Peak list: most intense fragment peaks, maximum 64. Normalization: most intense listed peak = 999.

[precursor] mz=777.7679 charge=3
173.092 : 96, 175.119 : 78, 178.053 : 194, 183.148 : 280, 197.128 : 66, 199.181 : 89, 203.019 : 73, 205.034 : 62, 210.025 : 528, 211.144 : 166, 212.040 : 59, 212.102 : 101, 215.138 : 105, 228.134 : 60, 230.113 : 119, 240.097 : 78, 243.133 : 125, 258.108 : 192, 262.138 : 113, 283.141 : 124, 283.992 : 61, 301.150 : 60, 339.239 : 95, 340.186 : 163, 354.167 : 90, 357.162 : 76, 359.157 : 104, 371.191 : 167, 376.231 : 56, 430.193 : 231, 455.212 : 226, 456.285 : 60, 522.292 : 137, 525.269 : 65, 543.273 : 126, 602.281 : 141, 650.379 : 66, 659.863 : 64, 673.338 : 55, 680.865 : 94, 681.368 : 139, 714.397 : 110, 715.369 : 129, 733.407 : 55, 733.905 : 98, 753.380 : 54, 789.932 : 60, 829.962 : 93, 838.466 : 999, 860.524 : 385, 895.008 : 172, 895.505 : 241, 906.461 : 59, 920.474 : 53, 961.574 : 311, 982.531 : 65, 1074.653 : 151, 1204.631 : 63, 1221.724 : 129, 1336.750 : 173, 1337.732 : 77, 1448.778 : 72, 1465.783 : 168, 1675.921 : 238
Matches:
1. ATQELIPIEDFITPLKFLDK, 0.99
Mods: none
Chemical formula: C110H175N23O32
Calculated mass: 2330.2774 Da
Precursor mass error: +1.9 ppm
Matched intensity: 74%
Cleavages seen: 15 of 19
Species: Homo sapiens
Peak annotations: 262.14 -> y2 | 522.29 -> y4 | 650.38 -> y5 | 860.52 -> y7 | 961.57 -> y8 | 1074.65 -> y9 | 1221.72 -> y10 | 1336.75 -> y11 | 1465.78 -> y12 | 733.41 -> y12++ | 789.93 -> y13++ | 1675.92 -> y14 | 838.47 -> y14++ | 895.01 -> y15++ | 173.09 -> b2 | 301.15 -> b3 | 430.19 -> b4 | 543.27 -> b5 | 659.86 -> y11-H2O++ | 1448.78 -> y12-NH3 | 829.96 -> y14-NH3++ | 283.14 -> b3-H2O | 525.27 -> b5-H2O | 183.15 -> internal-IP-CO | 197.13 -> internal-IT-H2O | 211.14 -> internal-IP | 212.10 -> internal-TQ-H2O | 215.14 -> internal-IT | 230.11 -> internal-TQ | 240.10 -> internal-QE-H2O | 243.13 -> internal-EL | 258.11 -> internal-QE | 339.24 -> internal-PLK | 340.19 -> internal-PIE | 359.16 -> internal-TQE | 371.19 -> internal-QEL | 455.21 -> internal-PIED | 602.28 -> internal-PIEDF | 715.37 -> internal-PIEDFI | 895.51 -> y15++ isotope

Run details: Organisms in this study: Homo sapiens and Mus musculus. Enzymatic digestion was performed using trypsin. What were the spectra measured on? Q Exactive.